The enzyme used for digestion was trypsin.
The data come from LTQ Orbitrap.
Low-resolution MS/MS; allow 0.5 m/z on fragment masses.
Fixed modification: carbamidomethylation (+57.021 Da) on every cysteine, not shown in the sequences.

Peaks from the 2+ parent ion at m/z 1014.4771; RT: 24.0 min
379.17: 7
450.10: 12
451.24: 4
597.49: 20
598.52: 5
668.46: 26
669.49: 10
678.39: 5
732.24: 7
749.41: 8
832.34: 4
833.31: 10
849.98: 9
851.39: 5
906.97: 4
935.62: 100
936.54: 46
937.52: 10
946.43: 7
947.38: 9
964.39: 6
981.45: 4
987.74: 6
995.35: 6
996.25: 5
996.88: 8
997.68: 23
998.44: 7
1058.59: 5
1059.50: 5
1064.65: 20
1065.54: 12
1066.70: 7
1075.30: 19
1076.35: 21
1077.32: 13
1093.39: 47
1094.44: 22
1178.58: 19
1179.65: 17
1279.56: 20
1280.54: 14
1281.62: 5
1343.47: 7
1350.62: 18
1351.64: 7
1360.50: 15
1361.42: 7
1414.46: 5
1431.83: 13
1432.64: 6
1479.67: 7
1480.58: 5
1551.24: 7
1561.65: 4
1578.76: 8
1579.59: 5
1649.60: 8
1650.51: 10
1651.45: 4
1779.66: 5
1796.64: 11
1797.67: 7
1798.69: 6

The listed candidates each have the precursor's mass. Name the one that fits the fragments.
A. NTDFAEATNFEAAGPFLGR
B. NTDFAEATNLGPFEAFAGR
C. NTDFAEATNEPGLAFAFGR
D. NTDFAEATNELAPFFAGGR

Answer: C

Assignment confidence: 99%
Fragment ions: y3 at 379.17; y5 at 597.49; y6 at 668.46; y9 at 935.62; y10 at 1064.65; y11 at 1178.58; y12 at 1279.56; y13 at 1350.62; y14 at 1479.67; y17++ at 906.97; b6 at 678.39; b7 at 749.41; b9 at 964.39; b10 at 1093.39; b13 at 1360.50; b14 at 1431.83; b15 at 1578.76; b16 at 1649.60; b17 at 1796.64; b7-NH3 at 732.24; b8-H2O at 832.34; b8-NH3 at 833.31; b9-H2O at 946.43; b9-NH3 at 947.38; b10-H2O at 1075.30; b10-NH3 at 1076.35; b13-NH3 at 1343.47; b14-NH3 at 1414.46; b15-NH3 at 1561.65; b17-NH3 at 1779.66; y4 or a4 at 450.10; y5 iso1 at 598.52; y6 iso1 at 669.49; y9 iso1 at 936.54; y10 iso1 at 1065.54; b10-NH3 iso1 at 1077.32; b10 iso1 at 1094.44; y11 iso1 at 1179.65; y12 iso1 at 1280.54; y13 iso1 at 1351.64; b13 iso1 at 1361.42; b14 iso1 at 1432.64; y14 iso1 at 1480.58; b15 iso1 at 1579.59; b16 iso1 at 1650.51; b17 iso1 at 1797.67